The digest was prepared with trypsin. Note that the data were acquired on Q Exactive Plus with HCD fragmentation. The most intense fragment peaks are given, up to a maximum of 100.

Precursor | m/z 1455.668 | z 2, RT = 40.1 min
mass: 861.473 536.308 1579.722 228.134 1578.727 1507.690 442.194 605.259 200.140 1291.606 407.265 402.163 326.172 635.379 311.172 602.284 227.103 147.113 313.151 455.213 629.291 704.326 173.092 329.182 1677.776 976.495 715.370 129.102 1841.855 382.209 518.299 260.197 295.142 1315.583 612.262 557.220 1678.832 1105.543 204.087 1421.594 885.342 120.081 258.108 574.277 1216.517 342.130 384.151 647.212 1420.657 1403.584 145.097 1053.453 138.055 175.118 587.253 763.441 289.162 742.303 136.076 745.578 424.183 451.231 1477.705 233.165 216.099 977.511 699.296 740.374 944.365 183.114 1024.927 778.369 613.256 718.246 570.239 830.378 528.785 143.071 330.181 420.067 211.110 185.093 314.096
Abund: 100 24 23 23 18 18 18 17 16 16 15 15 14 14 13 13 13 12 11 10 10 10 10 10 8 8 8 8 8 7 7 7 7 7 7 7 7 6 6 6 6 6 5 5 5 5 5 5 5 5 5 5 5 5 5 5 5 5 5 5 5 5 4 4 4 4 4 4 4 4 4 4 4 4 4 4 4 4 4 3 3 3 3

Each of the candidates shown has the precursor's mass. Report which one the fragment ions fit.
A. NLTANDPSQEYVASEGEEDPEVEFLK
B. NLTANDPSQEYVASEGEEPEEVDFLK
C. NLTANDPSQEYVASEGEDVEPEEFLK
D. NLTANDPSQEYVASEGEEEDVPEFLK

A.

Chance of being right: 0.99
Assignments: 147.113 (y1) | 260.197 (y2) | 407.265 (y3) | 536.308 (y4) | 635.379 (y5) | 861.473 (y7) | 976.495 (y8) | 1105.543 (y9) | 1291.606 (y11) | 1420.657 (y12) | 1507.690 (y13) | 1578.727 (y14) | 1677.776 (y15) | 228.134 (b2) | 329.182 (b3) | 629.291 (b6) | 129.102 (y1-H2O) | 518.299 (y4-H2O) | 211.110 (b2-NH3) | 311.172 (b3-H2O) | 382.209 (b4-H2O) | 612.262 (b6-NH3) | 1053.453 (b10-NH3) | 1216.517 (b11-NH3) | 1315.583 (b12-NH3) | 200.140 (a2) | 145.097 (int TA-CO) | 173.092 (int TA) | 185.093 (int PS) | 216.099 (int SQ) | 227.103 (int PE) | 258.108 (int QE) | 295.142 (int PSQ-H2O) | 313.151 (int PSQ) | 326.172 (int PEV) | 342.130 (int EDP) | 402.163 (int TAND) | 442.194 (int PSQE) | 455.213 (int PEVE) | 602.284 (int PEVEF) | 605.259 (int PSQEY) | 704.326 (int PSQEYV) | 715.370 (int PEVEFL) | 120.081 (immonium F) | 136.076 (immonium Y) | 1579.722 (y14 M+1)